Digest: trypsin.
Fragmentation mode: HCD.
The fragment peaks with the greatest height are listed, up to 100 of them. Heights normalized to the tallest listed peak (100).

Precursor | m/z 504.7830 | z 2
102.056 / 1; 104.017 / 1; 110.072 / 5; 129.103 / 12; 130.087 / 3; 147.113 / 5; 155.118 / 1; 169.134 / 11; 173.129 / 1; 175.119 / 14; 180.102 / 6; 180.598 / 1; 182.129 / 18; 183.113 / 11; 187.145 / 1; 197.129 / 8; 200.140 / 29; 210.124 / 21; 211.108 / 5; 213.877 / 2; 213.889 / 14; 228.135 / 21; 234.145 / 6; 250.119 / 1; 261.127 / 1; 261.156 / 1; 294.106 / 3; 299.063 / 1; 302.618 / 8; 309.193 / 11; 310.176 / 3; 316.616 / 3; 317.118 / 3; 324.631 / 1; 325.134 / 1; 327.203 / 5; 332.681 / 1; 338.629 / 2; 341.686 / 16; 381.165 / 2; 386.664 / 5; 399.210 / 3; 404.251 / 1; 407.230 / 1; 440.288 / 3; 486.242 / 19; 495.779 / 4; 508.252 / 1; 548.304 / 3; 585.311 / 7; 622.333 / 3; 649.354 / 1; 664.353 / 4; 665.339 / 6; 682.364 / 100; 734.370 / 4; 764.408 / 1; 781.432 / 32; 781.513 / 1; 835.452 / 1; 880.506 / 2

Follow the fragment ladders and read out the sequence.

Given a precursor m/z of 504.7830 and a charge of 2+, the neutral mass equals 1007.551 Da.

y ladder (C-terminus first), start = water + proton (19.018):
y1 175.119: +156.101 = R
y3 399.210: +224.091 = a gap, perhaps H + S
y4 486.242: +87.032 = S
y5 585.311: +99.069 = V
y6 682.364: +97.053 = P
y7 781.432: +99.068 = V
y8 880.506: +99.074 = V
Last y ion to whole peptide (MH+): 128.05 = Q

Start at 1.007 (a proton) and follow the b series from the N-terminus:
b2 228.135: +227.128 = a gap, perhaps A + R, or L/I + N, or Q + V
b3 327.203: +99.068 = V

Putting the steps together: QVVPVS[224.091 Da]R. This is not a full sequence.

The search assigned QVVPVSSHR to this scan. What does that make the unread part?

SH weighs 224.091, for the gap of 224.091.
Total: 1007.551 Da calculated, 1007.551 Da from the precursor.

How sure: confident
Peak assignments:
m/z 175.119: y1
m/z 399.210: y3
m/z 486.242: y4
m/z 585.311: y5
m/z 682.364: y6
m/z 341.686: y6²⁺
m/z 781.432: y7
m/z 880.506: y8
m/z 228.135: b2
m/z 327.203: b3
m/z 664.353: y6-H2O
m/z 665.339: y6-NH3
m/z 332.681: y6-H2O²⁺
m/z 764.408: y7-NH3
m/z 210.124: b2-H2O
m/z 211.108: b2-NH3
m/z 309.193: b3-H2O
m/z 310.176: b3-NH3
m/z 407.230: b4-NH3
m/z 200.140: a2
m/z 495.779: p-H2O²⁺
m/z 169.134: internal VP-CO
m/z 197.129: internal VP
m/z 508.252: internal PVSSH
m/z 110.072: H immonium